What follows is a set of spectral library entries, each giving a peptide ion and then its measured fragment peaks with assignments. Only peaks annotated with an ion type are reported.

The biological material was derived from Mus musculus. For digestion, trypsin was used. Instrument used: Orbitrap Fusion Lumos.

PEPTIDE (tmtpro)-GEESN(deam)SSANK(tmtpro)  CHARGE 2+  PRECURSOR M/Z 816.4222
(305.214 | 0.61) [intact tag] (362.235 | 0.27) [b1] (451.319 | 0.59) [y1] (463.283 | 0.13) [a2] (491.278 | 0.33) [b2]
(565.362 | 0.34) [y2] (592.325 | 0.13) [a3] (620.320 | 0.33) [b3] (636.399 | 0.21) [y3] (679.359 | 0.12) [a4]
(707.352 | 0.31) [b4] (723.431 | 0.18) [y4] (792.454 | 0.10) [y5-H2O] (810.463 | 1.00) [y5] (822.378 | 0.86) [b5]
(909.411 | 0.15) [b6] (925.489 | 0.21) [y6] (968.448 | 0.11) [a7] (996.442 | 0.22) [b7] (1012.518 | 0.18) [y7]
(1039.481 | 0.07) [a8] (1067.480 | 0.08) [b8] (1141.569 | 0.06) [y8] (1181.518 | 0.13) [b9]
Reliability: 99%

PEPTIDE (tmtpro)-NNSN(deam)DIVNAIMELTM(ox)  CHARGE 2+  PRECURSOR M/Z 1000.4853
(166.053 | 0.28) [y1] (197.128 | 0.06) [int LT-H2O] (203.102 | 0.07) [y2-CH4SO] (214.118 | 0.10) [int VN] (215.138 | 0.06) [int LT]
(229.118 | 0.06) [int DI] (233.095 | 0.05) [int ME-CO] (243.133 | 0.05) [int EL] (249.090 | 0.07) [y2-H2O] (261.090 | 0.14) [int ME]
(267.100 | 0.41) [y2] (285.155 | 0.05) [int VNA] (299.171 | 0.05) [int NAI] (305.213 | 0.21) [intact tag] (380.184 | 0.05) [y3]
(419.256 | 0.08) [b1] (533.299 | 0.08) [b2] (620.332 | 0.13) [b3] (735.357 | 0.16) [b4] (850.384 | 1.00) [b5]
(963.468 | 0.46) [b6] (991.978 | 0.06) [parent-NH3++] (1062.535 | 0.20) [b7] (1176.578 | 0.20) [b8] (1230.593 | 0.05) [b9-NH3]
(1247.616 | 0.75) [b9]
Reliability: 99%

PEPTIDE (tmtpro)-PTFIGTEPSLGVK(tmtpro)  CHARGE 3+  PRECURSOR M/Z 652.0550
(120.080 | 0.28) [imm F] (157.097 | 0.05) [int GV] (167.081 | 0.05) [int PS-H2O] (185.092 | 0.07) [int PS] (201.123 | 0.05) [int SL]
(305.214 | 0.25) [intact tag] (451.319 | 1.00) [y1] (475.319 | 0.03) [a2] (485.305 | 0.05) [b2-H2O] (503.314 | 0.11) [b2]
(550.388 | 0.16) [y2] (607.409 | 0.23) [y3] (622.388 | 0.09) [a3] (632.375 | 0.08) [b3-H2O] (650.382 | 0.34) [b3]
(720.493 | 0.05) [y4] (763.466 | 0.12) [b4] (807.525 | 0.06) [y5] (820.487 | 0.09) [b5] (903.523 | 0.05) [b6-H2O]
(904.577 | 0.07) [y6] (921.534 | 0.04) [b6] (1050.578 | 0.06) [b7]
Reliability: 99%

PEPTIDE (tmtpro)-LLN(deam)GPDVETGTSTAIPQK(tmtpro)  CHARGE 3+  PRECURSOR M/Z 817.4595
(155.081 | 0.04) [int GP] (159.076 | 0.06) [int TG] (213.087 | 0.14) [int PD] (226.118 | 0.07) [int PQ] (270.108 | 0.11) [int N(deam)GP]
(305.214 | 0.35) [intact tag] (338.718 | 0.10) [y3++] (390.303 | 0.11) [a1] (418.298 | 0.35) [b1] (451.319 | 0.64) [y1]
(531.381 | 0.22) [b2] (562.353 | 0.06) [y2-NH3] (579.377 | 0.10) [y2] (646.409 | 0.43) [b3] (676.430 | 1.00) [y3]
(703.431 | 0.26) [b4] (789.515 | 0.06) [y4] (897.499 | 0.06) [b6-H2O] (915.509 | 0.76) [b6] (986.580 | 0.04) [a7]
(1014.578 | 0.26) [b7] (1143.619 | 0.28) [b8] (1244.667 | 0.08) [b9]
Reliability: 99%

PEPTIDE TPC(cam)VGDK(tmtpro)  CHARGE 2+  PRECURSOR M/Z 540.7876
(171.113 | 0.36) [a2] (199.107 | 0.16) [b2] (305.214 | 0.31) [intact tag] (341.127 | 0.06) [b3-H2O] (357.159 | 0.08) [int PC(cam)V]
(359.138 | 0.21) [b3] (451.319 | 0.60) [y1] (490.263 | 0.04) [y6++] (529.206 | 0.04) [int PC(cam)VGD] (566.346 | 0.18) [y2]
(605.356 | 0.03) [y3-H2O] (623.367 | 1.00) [y3] (722.435 | 0.38) [y4] (864.447 | 0.06) [y5-H2O] (882.465 | 0.17) [y5]
Reliability: 99%

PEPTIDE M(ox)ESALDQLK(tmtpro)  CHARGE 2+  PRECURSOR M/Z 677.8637
(159.076 | 0.05) [int SA] (213.087 | 0.15) [b2-CH4SO] (244.092 | 0.08) [int DQ] (249.090 | 0.25) [a2] (259.074 | 0.22) [b2-H2O]
(277.085 | 0.53) [b2] (300.119 | 0.12) [b3-CH4SO] (305.214 | 0.21) [intact tag] (346.106 | 0.27) [b3-H2O] (357.177 | 0.05) [int LDQ]
(364.117 | 0.26) [b3] (371.155 | 0.05) [b4-CH4SO] (417.143 | 0.17) [b4-H2O] (435.153 | 0.09) [b4] (451.319 | 1.00) [y1]
(564.403 | 0.46) [y2] (674.450 | 0.05) [y3-H2O] (675.435 | 0.24) [y3-NH3] (692.461 | 0.25) [y3] (807.487 | 0.36) [y4]
(920.571 | 0.16) [y5] (991.607 | 0.06) [y6] (1078.639 | 0.05) [y7]
Reliability: 99%